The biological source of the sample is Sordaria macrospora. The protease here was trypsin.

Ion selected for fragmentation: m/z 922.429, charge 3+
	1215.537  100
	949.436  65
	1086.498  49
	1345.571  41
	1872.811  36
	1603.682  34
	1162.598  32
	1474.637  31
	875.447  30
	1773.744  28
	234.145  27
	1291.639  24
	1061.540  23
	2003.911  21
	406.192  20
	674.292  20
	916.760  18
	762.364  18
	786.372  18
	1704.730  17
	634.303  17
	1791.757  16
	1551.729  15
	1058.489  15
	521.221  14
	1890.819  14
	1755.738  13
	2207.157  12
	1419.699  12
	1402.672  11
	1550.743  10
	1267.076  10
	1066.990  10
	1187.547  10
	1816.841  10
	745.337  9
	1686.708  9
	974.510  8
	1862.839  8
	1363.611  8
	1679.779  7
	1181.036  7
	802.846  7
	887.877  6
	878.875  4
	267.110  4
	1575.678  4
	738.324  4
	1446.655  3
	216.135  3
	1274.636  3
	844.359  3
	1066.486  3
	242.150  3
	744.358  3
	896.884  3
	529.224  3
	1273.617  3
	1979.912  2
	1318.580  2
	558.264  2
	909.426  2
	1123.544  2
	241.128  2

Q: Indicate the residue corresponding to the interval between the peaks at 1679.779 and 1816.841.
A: Peak-to-peak difference 137.062; matches histidine (H), residue mass 137.059.

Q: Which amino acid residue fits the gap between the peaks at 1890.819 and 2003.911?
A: Observed difference: 113.092. Matching residue: leucine or isoleucine (L/I). Residue mass: 113.084.

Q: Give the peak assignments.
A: 234.145: y2, 406.192: y4, 521.221: y5, 634.303: y6, 762.364: y7, 875.447: y8, 974.510: y9, 1061.540: y10, 1162.598: y11, 1291.639: y12, 1419.699: y13, 1550.743: y14, 1679.779: y15, 1816.841: y16, 1979.912: y17, 558.264: b5, 786.372: b7, 949.436: b8, 1086.498: b9, 1215.537: b10, 1474.637: b12, 1603.682: b13, 1704.730: b14, 1791.757: b15, 1890.819: b16, 2003.911: b17, 1066.486: b18²⁺, 216.135: y2-H2O, 744.358: y7-H2O, 745.337: y7-NH3, 1273.617: y12-H2O, 1402.672: y13-NH3, 1181.036: y21-H2O²⁺, 241.128: b2-NH3, 1686.708: b14-H2O, 844.359: b14-NH3²⁺, 1773.744: b15-H2O, 887.877: b15-NH3²⁺, 1872.811: b16-H2O, 1187.547: a10, 1575.678: a13, 1862.839: a16, 916.760: precursor-NH3³⁺, 242.150: IQ internal, 267.110: HE internal

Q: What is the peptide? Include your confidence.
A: TREGNDLYHEMQETSVIQLDGDSK, very high, 99%

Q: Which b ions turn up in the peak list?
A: b5, b7, b8, b9, b10, b12, b13, b14, b15, b16, b17 and b18.

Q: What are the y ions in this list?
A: y2, y4, y5, y6, y7, y8, y9, y10, y11, y12, y13, y14, y15, y16 and y17.